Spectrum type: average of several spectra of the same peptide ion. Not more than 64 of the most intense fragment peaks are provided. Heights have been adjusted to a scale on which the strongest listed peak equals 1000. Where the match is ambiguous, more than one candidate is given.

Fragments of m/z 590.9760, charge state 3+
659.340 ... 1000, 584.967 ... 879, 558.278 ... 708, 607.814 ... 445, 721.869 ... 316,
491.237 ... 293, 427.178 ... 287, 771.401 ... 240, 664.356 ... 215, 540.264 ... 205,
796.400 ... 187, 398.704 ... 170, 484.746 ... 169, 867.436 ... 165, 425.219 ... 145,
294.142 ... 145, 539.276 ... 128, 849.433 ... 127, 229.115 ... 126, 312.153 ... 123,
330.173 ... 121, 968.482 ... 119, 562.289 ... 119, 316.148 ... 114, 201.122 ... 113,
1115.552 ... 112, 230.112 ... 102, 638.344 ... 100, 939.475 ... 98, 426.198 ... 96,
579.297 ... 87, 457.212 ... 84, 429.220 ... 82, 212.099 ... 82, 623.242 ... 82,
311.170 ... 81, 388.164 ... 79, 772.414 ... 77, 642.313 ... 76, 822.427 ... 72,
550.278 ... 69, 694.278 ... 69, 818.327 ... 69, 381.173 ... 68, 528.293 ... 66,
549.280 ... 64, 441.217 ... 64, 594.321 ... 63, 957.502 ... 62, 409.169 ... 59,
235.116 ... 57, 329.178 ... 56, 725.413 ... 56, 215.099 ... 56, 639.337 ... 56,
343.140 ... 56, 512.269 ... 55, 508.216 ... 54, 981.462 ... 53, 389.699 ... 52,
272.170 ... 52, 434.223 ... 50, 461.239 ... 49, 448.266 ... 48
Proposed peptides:
1. QTVDLVFTAHPTQSAR - 0.99
Molecular formula: C77H123N23O25 | Theoretical neutral mass: 1769.9060 Da | Share of listed intensity explained: 80% | Protein match: Phosphoenolpyruvate carboxylase 1 (PEP1, P04711) | Location: 168-183 | Organism: Zea mays | Residues whose order the peaks leave open: Q1-T2, Q13-R16
Explained peaks:
659.340 ... 1000 = y6, 584.967 ... 879 = precursor-H2O(3+), 558.278 ... 708 = y10(2+), 607.814 ... 445 = y11(2+), 721.869 ... 316 = y13(2+),
491.237 ... 293 = n/a, 427.178 ... 287 = b4-NH3, 771.401 ... 240 = y14(2+), 664.356 ... 215 = y12(2+), 540.264 ... 205 = b5-NH3,
796.400 ... 187 = y7, 398.704 ... 170 = y7(2+), 484.746 ... 169 = y9(2+), 867.436 ... 165 = y8, 425.219 ... 145 = y8-H2O(2+),
294.142 ... 145 = n/a, 539.276 ... 128 = b5-H2O, 849.433 ... 127 = y8-H2O, 229.115 ... 126 = int(DL), 312.153 ... 123 = b3-NH3,
330.173 ... 121 = y6(2+), 968.482 ... 119 = y9, 562.289 ... 119 = y5, 316.148 ... 114 = int(TVD), 201.122 ... 113 = int(TV),
1115.552 ... 112 = y10, 230.112 ... 102 = b2, 638.344 ... 100 = b6-H2O, 939.475 ... 98 = n/a, 426.198 ... 96 = b4-H2O,
579.297 ... 87 = n/a, 457.212 ... 84 = int(FTAH), 429.220 ... 82 = n/a, 212.099 ... 82 = b2-H2O, 623.242 ... 82 = n/a,
311.170 ... 81 = b3-H2O, 388.164 ... 79 = n/a, 772.414 ... 77 = n/a, 642.313 ... 76 = y6-NH3, 822.427 ... 72 = n/a,
550.278 ... 69 = n/a, 694.278 ... 69 = n/a, 818.327 ... 69 = n/a, 381.173 ... 68 = n/a, 528.293 ... 66 = n/a,
549.280 ... 64 = y10-H2O(2+), 441.217 ... 64 = n/a, 594.321 ... 63 = n/a, 957.502 ... 62 = b9-H2O, 409.169 ... 59 = n/a,
235.116 ... 57 = int(HP), 329.178 ... 56 = b3, 725.413 ... 56 = n/a, 215.099 ... 56 = int(VD), 639.337 ... 56 = b6-NH3,
343.140 ... 56 = n/a, 512.269 ... 55 = n/a, 508.216 ... 54 = n/a, 981.462 ... 53 = n/a, 389.699 ... 52 = y7-H2O(2+),
272.170 ... 52 = n/a, 434.223 ... 50 = y8(2+), 461.239 ... 49 = y4, 448.266 ... 48 = n/a

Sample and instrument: The sample was taken from Zea mays. Precursors were fragmented using CID.